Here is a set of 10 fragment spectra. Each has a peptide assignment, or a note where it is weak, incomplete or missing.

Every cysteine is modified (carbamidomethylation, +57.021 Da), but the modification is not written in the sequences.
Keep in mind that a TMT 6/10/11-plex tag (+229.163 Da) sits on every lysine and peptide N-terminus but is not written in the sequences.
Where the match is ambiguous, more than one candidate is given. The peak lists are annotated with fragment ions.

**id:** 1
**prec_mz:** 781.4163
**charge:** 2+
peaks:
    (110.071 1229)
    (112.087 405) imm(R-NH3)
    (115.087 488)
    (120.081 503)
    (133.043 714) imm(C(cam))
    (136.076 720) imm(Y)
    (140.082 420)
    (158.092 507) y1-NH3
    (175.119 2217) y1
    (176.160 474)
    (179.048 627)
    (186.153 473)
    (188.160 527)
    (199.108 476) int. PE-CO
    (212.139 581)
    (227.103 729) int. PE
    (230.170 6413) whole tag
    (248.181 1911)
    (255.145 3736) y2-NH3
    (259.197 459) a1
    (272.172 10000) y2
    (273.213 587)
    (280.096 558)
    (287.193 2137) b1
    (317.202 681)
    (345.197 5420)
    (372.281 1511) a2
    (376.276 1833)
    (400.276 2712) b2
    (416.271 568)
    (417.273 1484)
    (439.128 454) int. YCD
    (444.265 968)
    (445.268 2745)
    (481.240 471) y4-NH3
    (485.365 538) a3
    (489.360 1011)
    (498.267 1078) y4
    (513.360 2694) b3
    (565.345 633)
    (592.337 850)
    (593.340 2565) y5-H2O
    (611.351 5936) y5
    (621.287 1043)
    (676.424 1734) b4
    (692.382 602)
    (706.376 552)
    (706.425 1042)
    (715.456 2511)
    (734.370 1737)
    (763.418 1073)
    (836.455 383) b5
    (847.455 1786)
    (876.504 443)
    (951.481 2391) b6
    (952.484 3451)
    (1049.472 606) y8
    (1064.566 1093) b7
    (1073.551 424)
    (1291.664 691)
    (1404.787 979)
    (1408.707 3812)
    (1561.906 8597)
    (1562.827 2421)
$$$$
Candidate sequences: {"GLLYCDLPEPR": 0.99}
Error: +0.5 ppm
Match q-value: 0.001
Measured neutral mass: 1560.818 Da

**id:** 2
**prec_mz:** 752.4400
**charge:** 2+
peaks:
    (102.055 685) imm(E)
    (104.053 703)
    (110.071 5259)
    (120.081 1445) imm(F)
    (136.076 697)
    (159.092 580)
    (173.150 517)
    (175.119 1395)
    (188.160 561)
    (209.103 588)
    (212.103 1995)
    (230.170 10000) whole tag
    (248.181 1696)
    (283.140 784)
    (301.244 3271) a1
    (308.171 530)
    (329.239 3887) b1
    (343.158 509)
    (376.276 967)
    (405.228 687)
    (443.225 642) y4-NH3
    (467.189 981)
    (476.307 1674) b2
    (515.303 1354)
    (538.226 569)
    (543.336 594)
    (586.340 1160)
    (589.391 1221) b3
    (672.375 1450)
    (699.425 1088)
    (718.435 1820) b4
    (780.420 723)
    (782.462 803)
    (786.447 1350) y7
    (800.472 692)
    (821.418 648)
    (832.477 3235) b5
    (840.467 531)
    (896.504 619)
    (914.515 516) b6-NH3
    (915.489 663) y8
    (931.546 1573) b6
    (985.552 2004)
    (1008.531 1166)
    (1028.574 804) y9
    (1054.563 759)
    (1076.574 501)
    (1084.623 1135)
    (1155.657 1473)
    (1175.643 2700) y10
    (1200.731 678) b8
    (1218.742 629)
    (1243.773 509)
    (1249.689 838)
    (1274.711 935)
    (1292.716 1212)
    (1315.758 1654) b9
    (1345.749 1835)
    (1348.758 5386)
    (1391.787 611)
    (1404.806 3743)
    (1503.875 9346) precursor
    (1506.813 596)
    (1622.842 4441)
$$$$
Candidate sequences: {"VFLENVIRDAV": 0.99}
Error: -0.3 ppm
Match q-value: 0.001
Measured neutral mass: 1502.865 Da

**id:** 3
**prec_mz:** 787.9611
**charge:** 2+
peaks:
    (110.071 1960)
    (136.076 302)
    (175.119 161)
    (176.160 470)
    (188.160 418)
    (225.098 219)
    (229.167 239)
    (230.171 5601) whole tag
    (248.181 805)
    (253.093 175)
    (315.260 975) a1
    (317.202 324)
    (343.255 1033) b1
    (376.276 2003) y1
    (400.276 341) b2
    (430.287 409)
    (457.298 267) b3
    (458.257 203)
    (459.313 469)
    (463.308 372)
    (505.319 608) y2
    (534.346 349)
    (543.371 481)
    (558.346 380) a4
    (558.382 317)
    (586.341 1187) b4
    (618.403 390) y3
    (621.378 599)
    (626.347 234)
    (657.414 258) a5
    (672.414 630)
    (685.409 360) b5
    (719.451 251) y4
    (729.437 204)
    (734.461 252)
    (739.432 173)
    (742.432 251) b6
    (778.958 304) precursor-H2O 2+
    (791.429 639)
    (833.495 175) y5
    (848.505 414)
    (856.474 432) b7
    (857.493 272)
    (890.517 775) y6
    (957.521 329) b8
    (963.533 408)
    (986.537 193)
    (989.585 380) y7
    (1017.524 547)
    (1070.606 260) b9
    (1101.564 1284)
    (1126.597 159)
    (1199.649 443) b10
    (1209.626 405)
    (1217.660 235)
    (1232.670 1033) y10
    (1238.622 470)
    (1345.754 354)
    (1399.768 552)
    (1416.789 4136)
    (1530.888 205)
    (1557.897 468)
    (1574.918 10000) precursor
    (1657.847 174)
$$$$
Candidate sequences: {"IGGEVGNTLEK": 0.99}
Error: -0.3 ppm
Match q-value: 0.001
Measured neutral mass: 1573.908 Da

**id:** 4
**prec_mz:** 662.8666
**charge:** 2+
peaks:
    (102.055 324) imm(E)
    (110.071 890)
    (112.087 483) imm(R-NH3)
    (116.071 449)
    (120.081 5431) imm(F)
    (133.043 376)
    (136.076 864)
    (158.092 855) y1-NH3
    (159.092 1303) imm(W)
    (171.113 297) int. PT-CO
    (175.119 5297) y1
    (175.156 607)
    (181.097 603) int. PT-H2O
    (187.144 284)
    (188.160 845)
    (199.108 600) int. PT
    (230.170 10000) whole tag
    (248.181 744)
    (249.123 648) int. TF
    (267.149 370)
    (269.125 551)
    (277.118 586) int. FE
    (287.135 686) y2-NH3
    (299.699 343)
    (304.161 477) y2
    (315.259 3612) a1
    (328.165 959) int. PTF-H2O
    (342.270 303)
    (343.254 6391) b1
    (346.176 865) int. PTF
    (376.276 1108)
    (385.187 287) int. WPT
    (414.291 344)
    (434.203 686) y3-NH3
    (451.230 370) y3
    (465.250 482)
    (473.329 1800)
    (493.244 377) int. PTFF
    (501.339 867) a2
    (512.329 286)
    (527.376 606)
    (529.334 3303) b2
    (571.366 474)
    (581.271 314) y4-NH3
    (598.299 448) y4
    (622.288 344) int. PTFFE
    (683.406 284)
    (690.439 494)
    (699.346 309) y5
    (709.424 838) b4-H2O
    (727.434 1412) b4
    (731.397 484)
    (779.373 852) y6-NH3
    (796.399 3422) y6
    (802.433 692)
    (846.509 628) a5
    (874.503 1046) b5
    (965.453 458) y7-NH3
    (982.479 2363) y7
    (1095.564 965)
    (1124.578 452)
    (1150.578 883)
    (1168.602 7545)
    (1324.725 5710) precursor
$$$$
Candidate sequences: {"LWPTFFER": 0.99}
Error: +0.6 ppm
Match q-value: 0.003
Measured neutral mass: 1323.719 Da

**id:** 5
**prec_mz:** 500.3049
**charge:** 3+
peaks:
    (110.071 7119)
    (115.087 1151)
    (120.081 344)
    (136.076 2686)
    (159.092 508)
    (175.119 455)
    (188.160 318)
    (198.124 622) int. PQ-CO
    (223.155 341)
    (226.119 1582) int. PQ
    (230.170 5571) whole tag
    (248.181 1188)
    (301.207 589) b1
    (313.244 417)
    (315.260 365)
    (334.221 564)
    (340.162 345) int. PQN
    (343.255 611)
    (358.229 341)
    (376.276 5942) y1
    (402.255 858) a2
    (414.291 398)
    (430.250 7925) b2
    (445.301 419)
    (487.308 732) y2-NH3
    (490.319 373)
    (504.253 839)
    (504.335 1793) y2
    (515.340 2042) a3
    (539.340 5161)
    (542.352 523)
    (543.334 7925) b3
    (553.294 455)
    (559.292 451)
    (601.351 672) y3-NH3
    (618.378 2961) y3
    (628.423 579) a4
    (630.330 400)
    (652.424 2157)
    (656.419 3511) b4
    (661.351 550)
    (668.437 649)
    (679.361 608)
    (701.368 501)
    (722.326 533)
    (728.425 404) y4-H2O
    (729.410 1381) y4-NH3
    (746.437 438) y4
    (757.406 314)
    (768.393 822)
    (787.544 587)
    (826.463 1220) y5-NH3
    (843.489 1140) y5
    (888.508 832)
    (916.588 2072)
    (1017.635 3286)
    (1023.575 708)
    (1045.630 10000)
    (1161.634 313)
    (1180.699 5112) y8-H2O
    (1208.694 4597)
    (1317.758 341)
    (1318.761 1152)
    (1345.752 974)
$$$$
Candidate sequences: {"AEIIPQNQK": 0.99}
Error: +0.5 ppm
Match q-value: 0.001
Measured neutral mass: 1497.893 Da

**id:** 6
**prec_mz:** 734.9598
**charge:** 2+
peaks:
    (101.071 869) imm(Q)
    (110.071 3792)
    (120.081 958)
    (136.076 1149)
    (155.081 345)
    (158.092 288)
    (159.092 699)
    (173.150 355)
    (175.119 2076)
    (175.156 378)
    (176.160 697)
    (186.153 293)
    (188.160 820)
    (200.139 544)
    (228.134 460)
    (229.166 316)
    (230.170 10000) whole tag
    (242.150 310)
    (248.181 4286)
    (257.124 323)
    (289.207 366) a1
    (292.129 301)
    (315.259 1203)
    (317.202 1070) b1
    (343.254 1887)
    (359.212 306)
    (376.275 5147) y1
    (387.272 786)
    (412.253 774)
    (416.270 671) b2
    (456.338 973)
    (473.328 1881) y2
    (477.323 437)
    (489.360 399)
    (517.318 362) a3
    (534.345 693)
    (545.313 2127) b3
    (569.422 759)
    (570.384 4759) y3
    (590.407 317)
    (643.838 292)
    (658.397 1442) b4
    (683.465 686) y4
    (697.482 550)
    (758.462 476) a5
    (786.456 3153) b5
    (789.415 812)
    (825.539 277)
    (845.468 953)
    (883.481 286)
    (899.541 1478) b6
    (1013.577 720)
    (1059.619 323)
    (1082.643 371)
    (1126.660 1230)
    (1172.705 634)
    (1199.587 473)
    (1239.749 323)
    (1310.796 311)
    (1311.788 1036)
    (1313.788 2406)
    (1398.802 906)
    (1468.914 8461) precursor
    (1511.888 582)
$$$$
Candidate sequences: {"SVELQLPPK": 0.99}
Error: -1.1 ppm
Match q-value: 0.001
Measured neutral mass: 1467.905 Da

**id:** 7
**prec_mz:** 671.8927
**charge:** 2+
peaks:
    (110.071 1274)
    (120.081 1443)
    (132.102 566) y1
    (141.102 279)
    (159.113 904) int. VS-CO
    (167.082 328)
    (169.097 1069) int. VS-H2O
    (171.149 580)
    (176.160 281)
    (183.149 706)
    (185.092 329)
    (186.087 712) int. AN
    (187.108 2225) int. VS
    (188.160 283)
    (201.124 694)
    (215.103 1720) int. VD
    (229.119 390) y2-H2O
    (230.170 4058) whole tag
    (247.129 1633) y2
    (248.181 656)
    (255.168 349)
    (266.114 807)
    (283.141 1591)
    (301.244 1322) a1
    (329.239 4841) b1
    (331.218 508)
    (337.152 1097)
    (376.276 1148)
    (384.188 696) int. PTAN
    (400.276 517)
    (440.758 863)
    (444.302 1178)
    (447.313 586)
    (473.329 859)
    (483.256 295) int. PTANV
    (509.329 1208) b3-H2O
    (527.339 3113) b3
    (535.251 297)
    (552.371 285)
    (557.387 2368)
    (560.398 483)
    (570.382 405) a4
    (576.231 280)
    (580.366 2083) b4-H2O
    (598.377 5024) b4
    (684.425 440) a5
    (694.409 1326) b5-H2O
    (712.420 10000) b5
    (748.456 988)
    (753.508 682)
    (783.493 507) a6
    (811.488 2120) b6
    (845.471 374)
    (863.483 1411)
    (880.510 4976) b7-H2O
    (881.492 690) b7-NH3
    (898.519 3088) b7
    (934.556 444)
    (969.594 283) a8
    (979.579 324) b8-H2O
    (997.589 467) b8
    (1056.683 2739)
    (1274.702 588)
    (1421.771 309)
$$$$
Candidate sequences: {"VPTANVSVVDL": 0.99}
Error: +0.1 ppm
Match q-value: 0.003
Measured neutral mass: 1341.771 Da

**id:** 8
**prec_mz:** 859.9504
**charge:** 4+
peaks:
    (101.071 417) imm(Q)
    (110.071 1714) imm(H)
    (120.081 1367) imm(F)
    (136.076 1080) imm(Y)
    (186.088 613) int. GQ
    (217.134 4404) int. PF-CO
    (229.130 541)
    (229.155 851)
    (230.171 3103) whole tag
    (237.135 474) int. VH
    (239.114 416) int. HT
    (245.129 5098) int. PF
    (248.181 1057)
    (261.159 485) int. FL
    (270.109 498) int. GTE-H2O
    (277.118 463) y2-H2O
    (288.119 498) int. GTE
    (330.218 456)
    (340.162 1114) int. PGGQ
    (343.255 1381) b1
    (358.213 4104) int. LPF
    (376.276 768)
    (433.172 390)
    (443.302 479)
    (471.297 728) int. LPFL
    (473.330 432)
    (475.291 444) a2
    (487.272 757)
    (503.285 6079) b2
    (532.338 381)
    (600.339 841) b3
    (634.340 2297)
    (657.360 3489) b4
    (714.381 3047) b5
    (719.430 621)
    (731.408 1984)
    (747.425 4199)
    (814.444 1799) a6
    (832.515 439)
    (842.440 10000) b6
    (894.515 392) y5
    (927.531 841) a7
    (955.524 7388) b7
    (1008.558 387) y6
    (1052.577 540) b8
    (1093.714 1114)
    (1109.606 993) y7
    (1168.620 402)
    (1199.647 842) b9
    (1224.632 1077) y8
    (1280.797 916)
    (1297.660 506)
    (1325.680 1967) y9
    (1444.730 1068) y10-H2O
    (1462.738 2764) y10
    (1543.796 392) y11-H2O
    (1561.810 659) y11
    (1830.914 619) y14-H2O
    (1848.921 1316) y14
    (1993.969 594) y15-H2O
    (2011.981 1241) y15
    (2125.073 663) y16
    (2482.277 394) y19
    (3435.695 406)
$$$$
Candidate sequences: {"LCPGGQLPFLLYGTEVHTDTNKIEEF": 0.99}
Error: -1.9 ppm
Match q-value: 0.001
Measured neutral mass: 3435.772 Da

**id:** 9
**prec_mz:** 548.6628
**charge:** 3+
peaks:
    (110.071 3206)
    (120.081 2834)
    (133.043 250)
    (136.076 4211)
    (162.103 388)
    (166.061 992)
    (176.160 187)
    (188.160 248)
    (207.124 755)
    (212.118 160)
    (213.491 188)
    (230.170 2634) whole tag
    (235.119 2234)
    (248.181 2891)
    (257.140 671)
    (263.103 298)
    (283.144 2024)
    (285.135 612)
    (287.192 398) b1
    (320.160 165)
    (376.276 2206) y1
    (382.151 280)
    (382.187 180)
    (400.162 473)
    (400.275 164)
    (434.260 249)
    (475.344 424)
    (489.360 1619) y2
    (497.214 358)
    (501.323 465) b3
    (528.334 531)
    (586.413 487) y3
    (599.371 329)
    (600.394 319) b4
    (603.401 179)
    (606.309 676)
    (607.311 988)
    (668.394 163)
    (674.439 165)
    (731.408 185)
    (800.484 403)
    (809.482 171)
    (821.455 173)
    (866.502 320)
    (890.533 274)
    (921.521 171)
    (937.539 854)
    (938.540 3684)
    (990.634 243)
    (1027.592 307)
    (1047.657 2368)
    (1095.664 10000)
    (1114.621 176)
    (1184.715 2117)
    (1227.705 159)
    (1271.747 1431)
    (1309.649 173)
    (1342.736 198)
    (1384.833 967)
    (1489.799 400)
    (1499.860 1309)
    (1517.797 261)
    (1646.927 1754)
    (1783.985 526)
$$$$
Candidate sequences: {"GTLVQEGGSPIK": 0.75}
Measured neutral mass: 1642.967 Da

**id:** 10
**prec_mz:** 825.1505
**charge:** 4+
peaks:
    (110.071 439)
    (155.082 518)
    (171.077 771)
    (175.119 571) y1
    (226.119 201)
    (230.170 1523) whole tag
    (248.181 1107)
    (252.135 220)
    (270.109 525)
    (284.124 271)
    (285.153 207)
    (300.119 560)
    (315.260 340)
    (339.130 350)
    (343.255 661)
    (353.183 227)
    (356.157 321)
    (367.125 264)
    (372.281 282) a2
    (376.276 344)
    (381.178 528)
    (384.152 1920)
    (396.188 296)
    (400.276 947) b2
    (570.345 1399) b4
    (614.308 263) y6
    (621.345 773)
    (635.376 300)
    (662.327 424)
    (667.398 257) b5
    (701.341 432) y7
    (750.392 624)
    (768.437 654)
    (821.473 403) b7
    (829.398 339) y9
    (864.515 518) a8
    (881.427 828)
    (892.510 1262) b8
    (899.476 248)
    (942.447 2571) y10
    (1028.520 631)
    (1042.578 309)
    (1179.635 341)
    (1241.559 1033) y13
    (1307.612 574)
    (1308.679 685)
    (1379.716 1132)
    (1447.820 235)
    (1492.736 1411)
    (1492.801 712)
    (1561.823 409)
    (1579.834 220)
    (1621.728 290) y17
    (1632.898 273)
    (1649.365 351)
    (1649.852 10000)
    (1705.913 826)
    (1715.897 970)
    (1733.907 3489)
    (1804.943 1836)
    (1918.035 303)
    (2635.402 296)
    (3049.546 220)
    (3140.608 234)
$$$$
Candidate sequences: {"GLP(+15.99)GPPGAP(+15.99)GPQGFQGPPGEP(+15.99)GEP(+15.99)GASGPMGPR": 0.30}
Measured neutral mass: 3296.573 Da

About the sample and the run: The biological source of the sample is Homo sapiens. For digestion, trypsin was used. The instrument used was Q Exactive HF-X. These are deconvoluted peaks, so an ion of higher charge, the precursor included, can appear at its 1+ m/z.